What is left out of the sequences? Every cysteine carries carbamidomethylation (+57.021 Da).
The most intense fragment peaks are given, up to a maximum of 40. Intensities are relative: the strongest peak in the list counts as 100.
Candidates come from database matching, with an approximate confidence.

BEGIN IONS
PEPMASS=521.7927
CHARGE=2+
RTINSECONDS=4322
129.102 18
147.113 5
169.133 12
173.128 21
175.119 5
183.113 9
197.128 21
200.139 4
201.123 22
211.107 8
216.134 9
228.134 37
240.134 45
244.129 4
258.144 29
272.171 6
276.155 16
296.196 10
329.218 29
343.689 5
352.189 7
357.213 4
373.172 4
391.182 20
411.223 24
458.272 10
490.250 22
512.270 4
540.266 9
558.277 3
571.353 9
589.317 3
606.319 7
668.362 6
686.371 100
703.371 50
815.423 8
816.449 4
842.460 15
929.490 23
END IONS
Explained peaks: 147.113 = y1 +K, 276.155 = y2 +E, 391.182 = y3 +D, 490.250 = y4 +V, 589.317 = y5 +V, 686.371 = y6 +P, 343.689 = y6(2+), 842.460 = y8 +GV, 929.490 = y9 +S, 201.123 = b2 +IS, 258.144 = b3 +G, 357.213 = b4 +V, 129.102 = y1-18, 373.172 = y3-18, 668.362 = y6-18, 183.113 = b2-18, 240.134 = b3-18, 173.128 = a2, 329.218 = a4, 169.133 = int VP-28, 197.128 = int VP, 244.129 = int SGV, 296.196 = int VPV, 411.223 = int PVVD, 540.266 = int PVVDE
Interpretation: ISGVPVVDEK
Certainty: near certain, 99%
Could also be: none in contention
Elemental formula: C46H79N11O16
Precursor mass error: +0.2 ppm
Explained intensity: 73%
Backbone bonds with an ion: 9 of 9
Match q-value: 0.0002
Measured neutral mass: 1041.571 Da
Stretches of unproven order: none

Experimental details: The proteins underwent trypsin digestion.